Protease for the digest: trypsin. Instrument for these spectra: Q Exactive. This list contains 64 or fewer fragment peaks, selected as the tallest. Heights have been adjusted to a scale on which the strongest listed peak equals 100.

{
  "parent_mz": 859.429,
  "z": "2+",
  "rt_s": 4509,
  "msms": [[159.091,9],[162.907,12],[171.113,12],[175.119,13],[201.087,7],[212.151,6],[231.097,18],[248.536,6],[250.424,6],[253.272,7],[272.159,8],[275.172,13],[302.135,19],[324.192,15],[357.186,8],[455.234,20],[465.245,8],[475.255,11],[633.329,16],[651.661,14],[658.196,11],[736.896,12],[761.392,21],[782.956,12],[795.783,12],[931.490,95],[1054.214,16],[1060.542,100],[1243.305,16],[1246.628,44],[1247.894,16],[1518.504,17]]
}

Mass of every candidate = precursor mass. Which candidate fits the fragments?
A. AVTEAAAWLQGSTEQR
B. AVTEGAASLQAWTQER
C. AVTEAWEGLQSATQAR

C, AVTEAWEGLQSATQAR. Matches among the b and y ions: 4 for A, 3 for B and 9 for C.

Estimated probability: 99%
Annotation:
- imm. W, 159.091
- b2, 171.113
- y1, 175.119
- internal EA, 201.087
- internal TE, 231.097
- b3, 272.159
- internal TEA, 302.135
- y3-NH3, 357.186
- y4, 475.255
- y6, 633.329
- y7, 761.392
- y9, 931.490
- y10, 1060.542
- y11, 1246.628